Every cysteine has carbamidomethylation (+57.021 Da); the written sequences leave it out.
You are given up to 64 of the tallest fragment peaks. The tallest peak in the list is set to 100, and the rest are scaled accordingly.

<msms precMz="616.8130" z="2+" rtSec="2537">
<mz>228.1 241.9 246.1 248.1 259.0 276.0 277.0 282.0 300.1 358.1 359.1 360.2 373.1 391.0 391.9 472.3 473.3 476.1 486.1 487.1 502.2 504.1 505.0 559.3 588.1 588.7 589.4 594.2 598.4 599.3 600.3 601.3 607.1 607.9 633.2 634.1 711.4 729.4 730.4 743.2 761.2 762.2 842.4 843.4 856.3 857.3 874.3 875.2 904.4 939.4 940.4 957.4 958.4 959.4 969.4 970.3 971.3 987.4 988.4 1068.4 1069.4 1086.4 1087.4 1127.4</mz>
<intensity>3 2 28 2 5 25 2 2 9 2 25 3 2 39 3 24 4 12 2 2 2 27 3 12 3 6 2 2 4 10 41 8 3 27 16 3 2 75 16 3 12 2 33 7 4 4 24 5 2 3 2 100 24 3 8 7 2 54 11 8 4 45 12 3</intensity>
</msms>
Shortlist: {"DCDLEQLIVK": "99%"}
Elemental formula: C52H89N13O19S
Error: -0.3 ppm
Explained intensity: 91%
Bonds covered: 9 of 9
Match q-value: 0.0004
Neutral mass: 1231.611 Da
Specificity: one end was not made by the enzyme
Peak labels:
228.1,y2-H2O
246.1,y2
248.1,a2
259.0,b2-NH3
276.0,b2
359.1,y3
360.2,y3 13C
373.1,b3-H2O
391.0,b3
391.9,b3 13C
472.3,y4
473.3,y4 13C
476.1,a4
486.1,b4-H2O
504.1,b4
505.0,b4 13C
559.3,y9++
600.3,y5
601.3,y5 13C
607.9,p-H2O++
633.2,b5
634.1,b5 13C
711.4,y6-H2O
729.4,y6
730.4,y6 13C
743.2,b6-H2O
761.2,b6
762.2,b6 13C
842.4,y7
843.4,y7 13C
856.3,b7-H2O
874.3,b7
875.2,b7 13C
939.4,y8-H2O
957.4,y8
958.4,y8 13C
969.4,b8-H2O
987.4,b8
988.4,b8 13C
1068.4,b9-H2O
1086.4,b9
1087.4,b9 13C

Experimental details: Conditions of this sample: run type: standard; material: synthetic tryptic peptide pool. Instrument = Orbitrap Fusion ETD; fragmentation = CID. Low-resolution MS/MS; allow 0.5 m/z on fragment masses. Material: synthetic peptides.